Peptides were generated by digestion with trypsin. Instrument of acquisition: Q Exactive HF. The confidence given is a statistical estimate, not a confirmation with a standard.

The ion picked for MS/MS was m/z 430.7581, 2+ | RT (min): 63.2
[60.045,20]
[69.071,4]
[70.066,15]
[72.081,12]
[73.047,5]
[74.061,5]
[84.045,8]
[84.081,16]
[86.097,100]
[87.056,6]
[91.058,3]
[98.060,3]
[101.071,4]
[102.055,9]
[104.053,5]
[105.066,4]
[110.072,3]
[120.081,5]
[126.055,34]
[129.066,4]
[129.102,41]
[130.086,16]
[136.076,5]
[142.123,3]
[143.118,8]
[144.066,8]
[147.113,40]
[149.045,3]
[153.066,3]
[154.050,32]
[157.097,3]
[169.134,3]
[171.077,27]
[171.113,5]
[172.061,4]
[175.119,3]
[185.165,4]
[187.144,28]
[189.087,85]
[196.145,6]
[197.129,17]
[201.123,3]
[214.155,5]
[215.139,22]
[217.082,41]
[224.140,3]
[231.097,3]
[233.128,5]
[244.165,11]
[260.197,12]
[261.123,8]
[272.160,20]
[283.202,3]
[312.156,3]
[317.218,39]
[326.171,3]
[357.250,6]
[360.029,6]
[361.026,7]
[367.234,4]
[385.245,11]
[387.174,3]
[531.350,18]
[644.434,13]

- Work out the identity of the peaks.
  86.097 L/I immonium | 189.087 a2 | 129.102 y1-H2O | 217.082 b2 | 147.113 y1 | 317.218 y3 | 187.144 IT-CO internal | 215.139 IT internal | 60.045 a1 | 272.160 TIG internal | 531.350 y5 | 197.129 IT-H2O internal | 130.086 y1-NH3 | 84.081 K-NH3 immonium | 644.434 y6 | 260.197 y2 | 385.245 ITIG internal | 102.055 E immonium | 143.118 IG-CO internal | 84.045 E-H2O immonium | 171.113 IG internal | 74.061 T immonium | 312.156 b3-H2O

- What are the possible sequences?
  1) SEITIGLK 98%